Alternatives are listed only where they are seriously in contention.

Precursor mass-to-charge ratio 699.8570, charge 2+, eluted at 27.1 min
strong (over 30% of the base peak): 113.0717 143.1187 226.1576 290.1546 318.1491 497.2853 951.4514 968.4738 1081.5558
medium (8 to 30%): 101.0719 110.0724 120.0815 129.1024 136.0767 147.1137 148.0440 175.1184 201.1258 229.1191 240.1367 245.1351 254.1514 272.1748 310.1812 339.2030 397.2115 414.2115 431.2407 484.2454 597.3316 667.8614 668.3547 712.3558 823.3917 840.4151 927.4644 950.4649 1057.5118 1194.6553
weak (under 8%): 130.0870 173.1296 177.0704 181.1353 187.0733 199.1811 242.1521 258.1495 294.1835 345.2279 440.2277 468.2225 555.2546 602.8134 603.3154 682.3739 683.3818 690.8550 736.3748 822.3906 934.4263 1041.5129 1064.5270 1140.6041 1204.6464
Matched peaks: 101.0719 imm. Q | 129.1024 y1-18 | 130.0870 y1-17 | 136.0767 imm. Y | 147.1137 y1 | 173.1296 internal-LS-28 | 177.0704 a1 | 201.1258 internal-LS | 229.1191 internal-DL | 242.1521 internal-LQ | 254.1514 b2-64 | 290.1546 a2 | 310.1812 y2 | 318.1491 b2 | 397.2115 y3 | 431.2407 b3 | 484.2454 y4 | 597.3316 y5 | 690.8550 p-18^2+ | 712.3558 y6 | 822.3906 y7-18 | 823.3917 y7-17 | 840.4151 y7 | 950.4649 y8-18 | 951.4514 y8-17 | 968.4738 y8 | 1064.5270 y9-17 | 1081.5558 y9 | 1194.6553 y10
Possible identities: {"[Carbamidomethyl]-M[Oxidation]LLQQDLSSYK": 0.85}
Mods: carbamidomethylation on the N-terminus and oxidation on M1
Elemental formula: C60H99N15O21S
Monoisotopic mass: 1397.6861 Da
Backbone bonds with an ion: 10 of 10
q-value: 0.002
Measured neutral mass: 1397.699 Da
Residues the ladder does not order: none

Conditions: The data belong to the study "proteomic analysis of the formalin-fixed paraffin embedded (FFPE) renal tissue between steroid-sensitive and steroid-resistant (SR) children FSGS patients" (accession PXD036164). Source organism: Homo sapiens. Recorded for this sample: material: kidney biopsy, formalin-fixed paraffin-embedded; clinical group: focal segmental glomerulosclerosis (children). Proteolysis: trypsin. Fragmentation: HCD; instrument: Q Exactive HF.